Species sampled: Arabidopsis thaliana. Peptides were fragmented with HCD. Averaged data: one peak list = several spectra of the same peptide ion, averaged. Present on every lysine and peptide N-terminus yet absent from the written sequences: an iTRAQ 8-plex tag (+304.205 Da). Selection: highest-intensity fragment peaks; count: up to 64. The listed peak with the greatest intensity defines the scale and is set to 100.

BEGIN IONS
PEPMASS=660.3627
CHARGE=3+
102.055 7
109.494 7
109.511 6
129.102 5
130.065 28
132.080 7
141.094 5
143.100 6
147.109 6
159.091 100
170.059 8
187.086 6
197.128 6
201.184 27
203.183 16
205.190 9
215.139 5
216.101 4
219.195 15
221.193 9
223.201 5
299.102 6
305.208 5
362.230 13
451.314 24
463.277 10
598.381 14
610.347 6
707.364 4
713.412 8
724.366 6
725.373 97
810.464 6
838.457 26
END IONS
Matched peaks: Imm-E (102.055), Imm-W (159.091), intact tag (305.208), b1 (362.230), y1 (451.314), b2 (463.277), y2 (598.381), b3 (610.347), b4-H2O (707.364), y3 (713.412), b4 (725.373), a5 (810.464), b5 (838.457)
Interpretation: GTFDLWELDFK - 0.99
Formula: C80[13C]14H139N19[15N]2O25
Calculated monoisotopic mass: 1978.0661 Da
Intensity explained: 62%
Bonds covered: 8 of 10
Order not shown by the fragments: W6-L8